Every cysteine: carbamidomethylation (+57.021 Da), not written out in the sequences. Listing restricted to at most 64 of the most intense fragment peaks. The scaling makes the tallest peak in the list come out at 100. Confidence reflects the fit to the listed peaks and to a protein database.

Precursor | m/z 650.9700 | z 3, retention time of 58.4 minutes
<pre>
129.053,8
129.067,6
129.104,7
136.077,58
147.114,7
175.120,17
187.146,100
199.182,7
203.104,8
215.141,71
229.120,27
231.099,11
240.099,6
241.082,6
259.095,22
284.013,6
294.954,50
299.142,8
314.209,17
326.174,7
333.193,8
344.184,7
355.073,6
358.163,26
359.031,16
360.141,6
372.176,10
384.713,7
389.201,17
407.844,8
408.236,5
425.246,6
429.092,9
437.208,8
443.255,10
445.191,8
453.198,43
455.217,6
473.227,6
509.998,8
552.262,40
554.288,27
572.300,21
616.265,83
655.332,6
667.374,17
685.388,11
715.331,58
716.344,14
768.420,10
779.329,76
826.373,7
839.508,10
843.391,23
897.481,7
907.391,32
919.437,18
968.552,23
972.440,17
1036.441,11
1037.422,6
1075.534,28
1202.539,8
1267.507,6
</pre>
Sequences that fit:
1. TLVEEITEEQYYMM[+15.9949]R (prob. 0.65)
2. TLVEEITEEQYYM[+15.9949]MR (prob. 0.35)
The fragments leave the site open.
Protein match: Protein THEMIS (THEMIS, Q8N1K5)
Interpreted peaks under the best match: 175.12 = y1, 453.20 = y3, 616.27 = y4, 779.33 = y5, 907.39 = y6, 1036.44 = y7, 215.14 = b2, 314.21 = b3, 443.26 = b4, 572.30 = b5, 685.39 = b6, 389.20 = y3-CH4SO, 552.26 = y4-CH4SO, 715.33 = y5-CH4SO, 843.39 = y6-CH4SO, 972.44 = y7-CH4SO, 425.25 = b4-H2O, 554.29 = b5-H2O, 667.37 = b6-H2O, 768.42 = b7-H2O, 897.48 = b8-H2O, 187.15 = a2, 203.10 = internal TE-CO, 229.12 = internal VE, 231.10 = internal TE, 241.08 = internal EE-H2O, 259.10 = internal EE, 326.17 = internal EIT-H2O, 344.18 = internal EIT, 358.16 = internal VEE, 360.14 = internal TEE, 473.23 = internal EEIT, 136.08 = immonium Y

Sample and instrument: Species: Homo sapiens. Digestion protease: trypsin. The technique used to fragment the peptides was HCD.